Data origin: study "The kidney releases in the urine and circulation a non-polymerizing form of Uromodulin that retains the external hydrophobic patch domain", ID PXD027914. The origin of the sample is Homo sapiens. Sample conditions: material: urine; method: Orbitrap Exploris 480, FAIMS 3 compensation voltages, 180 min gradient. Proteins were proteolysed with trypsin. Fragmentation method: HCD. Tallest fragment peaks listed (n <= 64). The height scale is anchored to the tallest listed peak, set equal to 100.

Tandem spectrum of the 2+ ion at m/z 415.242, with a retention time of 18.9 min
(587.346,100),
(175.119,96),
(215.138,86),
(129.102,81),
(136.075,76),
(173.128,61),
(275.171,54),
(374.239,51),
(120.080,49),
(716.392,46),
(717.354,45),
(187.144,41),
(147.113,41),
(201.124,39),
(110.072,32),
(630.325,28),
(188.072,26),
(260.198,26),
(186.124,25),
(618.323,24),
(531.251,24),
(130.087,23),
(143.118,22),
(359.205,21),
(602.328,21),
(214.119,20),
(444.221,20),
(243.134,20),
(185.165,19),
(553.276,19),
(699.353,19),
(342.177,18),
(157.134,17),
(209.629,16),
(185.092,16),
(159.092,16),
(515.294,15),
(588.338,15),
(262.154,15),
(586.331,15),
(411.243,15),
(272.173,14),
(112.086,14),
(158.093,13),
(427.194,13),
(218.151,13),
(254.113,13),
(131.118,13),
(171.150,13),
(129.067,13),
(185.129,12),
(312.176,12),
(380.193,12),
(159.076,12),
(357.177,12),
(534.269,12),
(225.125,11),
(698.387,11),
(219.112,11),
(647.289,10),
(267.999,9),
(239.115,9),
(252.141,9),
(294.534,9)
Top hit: LENVVGAK (confident)
Modifications: none
Chemical formula: C36H64N10O12
Backbone bonds with an ion: 7 of 7
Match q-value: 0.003
Source protein: Angiotensin-converting enzyme 2 (ACE2, Q9BYF1)
Precursor neutral mass: 828.469 Da
Termini: one end was not made by the enzyme
Order not shown by the fragments: none
Explained peaks: 147.113 is y1, 218.151 is y2, 275.171 is y3, 374.239 is y4, 587.346 is y6, 716.392 is y7, 243.134 is b2, 357.177 is b3, 129.102 is y1-18, 130.087 is y1-17, 201.124 is y2-17, 698.387 is y7-18, 225.125 is b2-18, 215.138 is a2